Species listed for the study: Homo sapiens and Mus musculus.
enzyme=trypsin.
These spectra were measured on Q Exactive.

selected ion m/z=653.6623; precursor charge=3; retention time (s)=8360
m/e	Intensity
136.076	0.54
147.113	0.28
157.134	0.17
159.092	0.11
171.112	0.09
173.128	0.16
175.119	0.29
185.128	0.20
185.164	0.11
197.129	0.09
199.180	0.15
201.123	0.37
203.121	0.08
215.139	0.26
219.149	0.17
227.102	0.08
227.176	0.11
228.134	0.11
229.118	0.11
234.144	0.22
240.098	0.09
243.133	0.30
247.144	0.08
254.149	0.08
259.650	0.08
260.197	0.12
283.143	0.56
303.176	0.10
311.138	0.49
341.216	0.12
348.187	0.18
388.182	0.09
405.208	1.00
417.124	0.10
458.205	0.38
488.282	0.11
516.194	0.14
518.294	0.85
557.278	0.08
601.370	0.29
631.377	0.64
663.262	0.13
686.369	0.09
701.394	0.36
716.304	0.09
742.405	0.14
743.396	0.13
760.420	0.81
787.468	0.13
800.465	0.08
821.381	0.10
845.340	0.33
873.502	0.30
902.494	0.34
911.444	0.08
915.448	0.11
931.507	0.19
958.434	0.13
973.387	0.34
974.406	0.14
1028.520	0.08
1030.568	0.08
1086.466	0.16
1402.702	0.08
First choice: FYFVGDEDLLEIIGNSK (confident, 99%)
Modified residues: none
Chemical formula: C91H135N19O29
Theoretical neutral mass: 1957.9673 Da
Error: -1.1 ppm
Explained intensity: 65%
Bond coverage: 12 of 16
Measured neutral mass: 1957.965 Da
Assignments: y1 (147.113), y2 (234.144), y3 (348.187), y4 (405.208), y5 (518.294), y5++ (259.650), y6 (631.377), y7 (760.420), y8 (873.502), y13 (1402.702), b2 (311.138), b3 (458.205), b4 (557.278), b8 (973.387), b9 (1086.466), y4-NH3 (388.182), y7-H2O (742.405), y7-NH3 (743.396), a2 (283.143), int. IG (171.112), int. LL-CO (199.180), int. DL-CO (201.123), int. LE-CO (215.139), int. FV-CO (219.149), int. LL (227.176), int. DL (229.118), int. LE (243.133), int. FV (247.144), int. GDED (417.124), immonium Y (136.076)
Apparently also in the isolation window: MMAIAPNVTVMVGELVGAR [z=3] - y1 (175.119), y3 (303.176), y7 (701.394), y8 (800.465), y9 (931.507), b10 (1028.520), y10 (1030.568)